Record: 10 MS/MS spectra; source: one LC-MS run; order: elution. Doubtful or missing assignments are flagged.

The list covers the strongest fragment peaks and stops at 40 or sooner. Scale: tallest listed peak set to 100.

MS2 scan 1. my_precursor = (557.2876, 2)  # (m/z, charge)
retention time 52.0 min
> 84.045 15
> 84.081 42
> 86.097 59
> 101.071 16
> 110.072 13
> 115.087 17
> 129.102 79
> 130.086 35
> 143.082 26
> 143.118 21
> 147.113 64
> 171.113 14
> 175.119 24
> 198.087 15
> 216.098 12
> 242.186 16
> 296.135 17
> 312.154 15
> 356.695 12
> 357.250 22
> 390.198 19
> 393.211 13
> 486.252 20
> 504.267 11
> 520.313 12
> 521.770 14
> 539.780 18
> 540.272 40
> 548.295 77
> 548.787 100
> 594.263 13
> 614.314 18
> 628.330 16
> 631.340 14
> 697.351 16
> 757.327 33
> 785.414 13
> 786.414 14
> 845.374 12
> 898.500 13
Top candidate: AAANHEYPLK - almost certain, 99%
Assigned peaks: y1-H2O+ 129.10 | y1+ 147.11 | imm L/I 86.10 | imm K-NH3 84.08 | y1-NH3+ 130.09 | b7+ 757.33 | b2+ 143.08 | y3+ 357.25 | y8++ 486.25 | a2+ 115.09 | y2-H2O+ 242.19 | imm E-H2O 84.05 | y5-H2O+ 631.34 | y9++ 521.77 | y6+ 786.41 | imm H 110.07 | b6+ 594.26 | y4+ 520.31

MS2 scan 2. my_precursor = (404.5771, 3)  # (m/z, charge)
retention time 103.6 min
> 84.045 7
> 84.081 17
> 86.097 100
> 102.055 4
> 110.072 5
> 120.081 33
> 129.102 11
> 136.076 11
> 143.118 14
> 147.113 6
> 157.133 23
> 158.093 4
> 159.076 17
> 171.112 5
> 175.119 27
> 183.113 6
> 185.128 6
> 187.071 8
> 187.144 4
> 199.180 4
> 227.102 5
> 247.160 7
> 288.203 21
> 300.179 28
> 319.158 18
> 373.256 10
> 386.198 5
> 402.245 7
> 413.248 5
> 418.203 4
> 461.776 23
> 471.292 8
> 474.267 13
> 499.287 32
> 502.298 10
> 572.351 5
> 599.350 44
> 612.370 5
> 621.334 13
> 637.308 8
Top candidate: KAGEIIPEVVR as its M+1 isotope - almost certain, 99%
Assigned peaks: imm L/I 86.10 | y5+ 599.35 | b3-H2O++ 120.08 | b5+ 499.29 | y5++ 300.18 | y1+ 175.12 | internal GE-CO 159.08 | imm K-NH3 84.08 | y4+ 502.30 | y3+ 373.26 | a5+ 471.29 | internal GE 187.07 | imm E-H2O 84.05 | b2-NH3+ 183.11 | b6+ 612.37 | internal PE 227.10 | y1-NH3+ 158.09 | imm E 102.06

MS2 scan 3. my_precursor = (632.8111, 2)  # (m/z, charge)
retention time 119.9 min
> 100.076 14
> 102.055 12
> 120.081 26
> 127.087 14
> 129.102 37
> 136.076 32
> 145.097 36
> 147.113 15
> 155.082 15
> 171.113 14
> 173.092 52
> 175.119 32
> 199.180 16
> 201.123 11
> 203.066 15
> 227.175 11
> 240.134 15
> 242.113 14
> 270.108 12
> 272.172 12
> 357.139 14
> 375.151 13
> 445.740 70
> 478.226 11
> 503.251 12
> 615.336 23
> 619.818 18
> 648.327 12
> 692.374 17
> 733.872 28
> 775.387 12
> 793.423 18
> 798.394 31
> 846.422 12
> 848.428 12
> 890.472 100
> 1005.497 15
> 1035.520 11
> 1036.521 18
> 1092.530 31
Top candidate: ATSDPTS(fo)AAFLR - more likely than not, 80%
Assigned peaks: y8+ 890.47 | y8++ 445.74 | b2+ 173.09 | a2+ 145.10 | y1+ 175.12 | y10+ 1092.53 | imm F 120.08 | y7+ 793.42 | y6+ 692.37 | y9+ 1005.50 | internal SD 203.07 | b2-H2O+ 155.08 | b3-H2O+ 242.11 | b4-H2O+ 357.14 | b4+ 375.15 | y9++ 503.25

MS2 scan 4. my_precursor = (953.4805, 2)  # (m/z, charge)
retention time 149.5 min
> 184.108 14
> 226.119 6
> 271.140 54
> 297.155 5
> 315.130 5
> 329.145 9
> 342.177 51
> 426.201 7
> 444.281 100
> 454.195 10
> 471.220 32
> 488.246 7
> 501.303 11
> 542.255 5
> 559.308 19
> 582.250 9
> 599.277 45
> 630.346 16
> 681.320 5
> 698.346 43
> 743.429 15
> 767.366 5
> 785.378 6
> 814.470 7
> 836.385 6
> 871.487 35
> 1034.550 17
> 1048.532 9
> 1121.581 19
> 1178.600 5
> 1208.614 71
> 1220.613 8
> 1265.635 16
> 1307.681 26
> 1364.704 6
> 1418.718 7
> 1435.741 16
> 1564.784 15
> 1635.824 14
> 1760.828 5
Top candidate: (cam)-VNAEQVSSYGALADPSLK - more likely than not, 65%
Assigned peaks: y4+ 444.28 | y12+ 1208.61 | b2+ 271.14 | b3+ 342.18 | b5+ 599.28 | b6+ 698.35 | y9+ 871.49 | b4+ 471.22 | y13+ 1307.68 | y11+ 1121.58 | y5+ 559.31 | y10+ 1034.55 | y6+ 630.35 | y14+ 1435.74 | y15+ 1564.78 | y7+ 743.43 | y16+ 1635.82 | b4-NH3+ 454.20 | internal AEQ 329.15 | b5-NH3+ 582.25 | y14-NH3+ 1418.72 | y8+ 814.47 | b7+ 785.38 | b7-H2O+ 767.37 | b6-NH3+ 681.32 | internal NAE 315.13

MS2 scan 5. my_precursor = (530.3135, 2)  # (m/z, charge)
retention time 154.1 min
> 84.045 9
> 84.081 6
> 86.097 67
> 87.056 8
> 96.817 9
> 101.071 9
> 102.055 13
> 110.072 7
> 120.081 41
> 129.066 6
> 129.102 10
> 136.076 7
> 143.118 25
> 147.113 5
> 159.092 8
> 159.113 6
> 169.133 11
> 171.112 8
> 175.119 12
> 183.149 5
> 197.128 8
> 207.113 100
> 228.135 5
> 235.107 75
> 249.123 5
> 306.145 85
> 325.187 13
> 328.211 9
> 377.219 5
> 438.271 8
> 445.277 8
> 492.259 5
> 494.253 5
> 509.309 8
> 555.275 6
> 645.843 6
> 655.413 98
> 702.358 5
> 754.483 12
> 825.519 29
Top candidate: SFAVPINLAK - almost certain, 99%
Assigned peaks: a2+ 207.11 | y6+ 655.41 | b3+ 306.15 | b2+ 235.11 | imm L/I 86.10 | imm F 120.08 | y8+ 825.52 | internal AV-CO 143.12 | internal PIN 325.19 | y7+ 754.48 | internal VP-CO 169.13 | y1-H2O+ 129.10 | y6++ 328.21 | internal PINLA 509.31 | internal AV 171.11 | y4+ 445.28 | imm N 87.06 | internal PINL 438.27 | internal VP 197.13 | imm K-NH3 84.08 | internal IN 228.14 | y1+ 147.11

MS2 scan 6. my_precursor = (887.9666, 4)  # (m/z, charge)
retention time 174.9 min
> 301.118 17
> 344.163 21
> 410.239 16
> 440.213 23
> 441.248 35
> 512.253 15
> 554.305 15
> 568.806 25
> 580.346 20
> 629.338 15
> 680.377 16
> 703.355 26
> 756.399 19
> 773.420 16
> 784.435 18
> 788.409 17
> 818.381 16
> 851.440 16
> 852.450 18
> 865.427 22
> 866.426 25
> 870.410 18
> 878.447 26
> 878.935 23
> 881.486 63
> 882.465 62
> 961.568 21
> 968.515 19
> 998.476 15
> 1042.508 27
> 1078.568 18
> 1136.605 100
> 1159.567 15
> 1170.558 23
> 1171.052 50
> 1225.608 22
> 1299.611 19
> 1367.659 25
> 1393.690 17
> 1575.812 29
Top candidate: NLPGQAVMAPVM(ox)PAPVAAAVAPAAAEPASPPPAATATR as its M+1 isotope - highly likely, 90%
Assigned peaks: y12+ 1136.61 | y9+ 881.49 | b9+ 882.47 | y9++ 441.25 | y17+ 1575.81 | b9-NH3+ 13C 866.43 | y12++ 568.81 | internal PAAAE 440.21 | b9-NH3+ 865.43 | b12+ 1225.61 | internal PVM(ox) 344.16 | y10+ 968.52 | y8+ 784.44 | b11+ 1078.57 | b14+ 1393.69 | y17++ 788.41 | b7+ 680.38 | internal PVAAA 410.24 | internal PVM(ox)PA 512.25

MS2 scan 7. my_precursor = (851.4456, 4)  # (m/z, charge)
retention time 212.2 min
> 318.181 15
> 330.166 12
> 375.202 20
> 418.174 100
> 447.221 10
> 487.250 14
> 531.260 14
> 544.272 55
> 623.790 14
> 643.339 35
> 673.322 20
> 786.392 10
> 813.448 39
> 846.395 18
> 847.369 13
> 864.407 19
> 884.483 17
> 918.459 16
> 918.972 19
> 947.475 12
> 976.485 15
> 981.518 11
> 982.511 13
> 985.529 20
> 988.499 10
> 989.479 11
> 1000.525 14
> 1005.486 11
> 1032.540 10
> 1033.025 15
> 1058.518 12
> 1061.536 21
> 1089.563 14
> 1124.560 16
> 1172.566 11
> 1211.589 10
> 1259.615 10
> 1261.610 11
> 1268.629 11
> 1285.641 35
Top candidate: ETYNSLGVPIGATVQAIQAM(ox)KEVTAGLVGPDAGK as its M+1 isotope - about even, 60%
Assigned peaks: y6+ 544.27 | y9+ 813.45 | y7+ 643.34 | b13-H2O+ 1285.64 | y11+ 985.53 | b8+ 864.41 | b8-H2O+ 846.40 | y10+ 884.48 | y5+ 487.25 | y20++ 1000.53 | internal EVT 330.17

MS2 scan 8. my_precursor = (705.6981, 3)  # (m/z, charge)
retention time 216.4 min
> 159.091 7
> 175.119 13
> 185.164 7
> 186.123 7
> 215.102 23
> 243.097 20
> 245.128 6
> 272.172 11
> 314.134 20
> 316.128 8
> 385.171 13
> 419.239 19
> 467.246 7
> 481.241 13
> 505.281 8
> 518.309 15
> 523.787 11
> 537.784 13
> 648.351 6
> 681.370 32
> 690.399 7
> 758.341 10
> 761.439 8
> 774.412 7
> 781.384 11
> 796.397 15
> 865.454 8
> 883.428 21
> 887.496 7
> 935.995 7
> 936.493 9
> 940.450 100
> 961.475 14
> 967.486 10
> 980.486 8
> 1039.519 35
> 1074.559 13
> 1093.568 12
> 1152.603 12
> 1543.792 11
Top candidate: EIQAVWSAGADVIALDATQR as its M+1 isotope - about even, 60% / VRFWNANGHELRFVDVR - less likely, 10%
The fragments do not clearly separate these candidates.
Assigned peaks (best match): b7-H2O+ 796.40 | y1+ 175.12 | y18++ 936.49 | y7+ 774.41 | imm W 159.09 | y8+ 887.50

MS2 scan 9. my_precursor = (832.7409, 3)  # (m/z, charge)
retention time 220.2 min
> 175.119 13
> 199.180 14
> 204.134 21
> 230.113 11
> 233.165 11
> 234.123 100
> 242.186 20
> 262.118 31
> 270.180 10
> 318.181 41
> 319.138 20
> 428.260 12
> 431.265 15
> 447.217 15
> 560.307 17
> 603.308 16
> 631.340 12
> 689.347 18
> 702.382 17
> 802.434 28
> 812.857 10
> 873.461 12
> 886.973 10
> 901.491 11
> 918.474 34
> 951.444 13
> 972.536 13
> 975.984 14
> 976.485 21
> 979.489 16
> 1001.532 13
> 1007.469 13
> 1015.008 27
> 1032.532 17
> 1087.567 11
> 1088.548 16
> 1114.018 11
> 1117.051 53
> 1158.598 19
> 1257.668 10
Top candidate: (cam)-VLTDERPMADYFEAVVAAGADAK - less likely, 35%
Assigned peaks: a2+ 242.19 | y8+ 702.38 | y7+ 603.31 | y11+ 1001.53 | y21++ 1114.02 | b2+ 270.18 | b13++ 812.86

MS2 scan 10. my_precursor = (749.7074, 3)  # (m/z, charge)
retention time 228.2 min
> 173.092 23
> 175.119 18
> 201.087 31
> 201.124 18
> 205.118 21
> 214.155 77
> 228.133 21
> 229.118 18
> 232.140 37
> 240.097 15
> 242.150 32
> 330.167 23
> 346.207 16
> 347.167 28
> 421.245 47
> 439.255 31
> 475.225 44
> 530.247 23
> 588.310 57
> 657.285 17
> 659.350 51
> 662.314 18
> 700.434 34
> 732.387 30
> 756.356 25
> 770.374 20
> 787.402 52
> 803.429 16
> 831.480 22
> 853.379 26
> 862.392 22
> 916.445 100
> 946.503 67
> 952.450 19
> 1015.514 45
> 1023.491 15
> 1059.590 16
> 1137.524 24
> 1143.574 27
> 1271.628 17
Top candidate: AETDLFNALQQVEQALQDGR as its M+1 isotope - highly likely, 90%
Assigned peaks: y8+ 916.45 | internal LQ-CO 214.16 | y5+ 588.31 | y7+ 787.40 | y6+ 659.35 | y9+ 1015.51 | y4+ 475.23 | y2+ 232.14 | internal LQ 242.15 | b2+ 201.09 | y3+ 347.17 | y10+ 1143.57 | a2+ 173.09 | b5+ 530.25 | internal TDL 330.17 | b8+ 862.39 | internal QV 228.13 | y7-NH3+ 770.37 | internal DL 229.12 | internal DL-CO 201.12 | y1+ 175.12 | y11+ 1271.63

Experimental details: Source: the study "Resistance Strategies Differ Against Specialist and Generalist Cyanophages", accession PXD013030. Recorded for this sample: organism: Synechococcus; treatment: uninfected. The peptides result from digestion with trypsin. Which instrument and fragmentation? Q Exactive and HCD.